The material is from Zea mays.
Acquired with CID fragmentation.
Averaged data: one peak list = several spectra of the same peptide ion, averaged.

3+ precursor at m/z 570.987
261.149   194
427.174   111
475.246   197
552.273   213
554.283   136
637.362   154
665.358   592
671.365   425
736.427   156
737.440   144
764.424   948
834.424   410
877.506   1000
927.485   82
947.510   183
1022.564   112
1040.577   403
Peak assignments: 261.149: y2, 475.246: y4, 552.273: b4, 554.283: y5-18, 637.362: a5, 665.358: b5, 671.365: y6, 736.427: a6, 737.440: a6+i, 764.424: b6, 834.424: y7, 877.506: b7, 947.510: y8, 1022.564: b8-18, 1040.577: b8
Assignment: KFFEIVLYVPDVNK, probability 0.99
Molecular formula: C84H127N17O21
Monoisotopic mass: 1709.9392 Da
Order not fixed by the main ion series: K1-E4, V9-P10, D11-V12, N13-K14